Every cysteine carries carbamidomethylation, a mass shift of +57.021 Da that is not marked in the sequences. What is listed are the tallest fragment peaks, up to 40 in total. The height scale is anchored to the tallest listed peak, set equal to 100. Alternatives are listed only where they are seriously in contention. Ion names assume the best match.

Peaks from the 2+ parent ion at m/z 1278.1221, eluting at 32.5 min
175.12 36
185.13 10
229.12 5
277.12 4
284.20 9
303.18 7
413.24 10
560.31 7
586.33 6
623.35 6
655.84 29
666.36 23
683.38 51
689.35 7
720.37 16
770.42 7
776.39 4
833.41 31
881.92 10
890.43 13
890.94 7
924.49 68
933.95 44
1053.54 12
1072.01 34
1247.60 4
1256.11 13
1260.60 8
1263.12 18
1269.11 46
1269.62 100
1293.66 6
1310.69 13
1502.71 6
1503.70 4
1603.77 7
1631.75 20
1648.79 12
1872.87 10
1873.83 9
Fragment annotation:
175.12,y1
185.13,b2
229.12,int(VE)
277.12,int(EF)
284.20,b3
303.18,y2
413.24,b4
560.31,b5
586.33,y5
655.84,y12++
666.36,y6-NH3
683.38,y6
689.35,b6
720.37,y13++
770.42,y7
776.39,b7
833.41,y15++
881.92,y16-NH3++
890.43,b8
924.49,y9
933.95,y17++
1053.54,y10
1072.01,y19++
1269.11,prec-H2O++
1269.62,prec-NH3++
1293.66,y12-NH3
1310.69,y12
1502.71,b13
1603.77,a14
1631.75,b14
1648.79,y15-NH3
1872.87,b17
Proposed sequence: ALVEFESNPEETREPGSPPSVQR
Reliability: 99%
Modifications: none
Elemental formula: C109H171N31O40
Backbone bonds with an ion: 16 of 22
Measured neutral mass: 2554.230 Da

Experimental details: Sample details: run type: standard. Fragmentation used: HCD. The peptides are synthetic standards.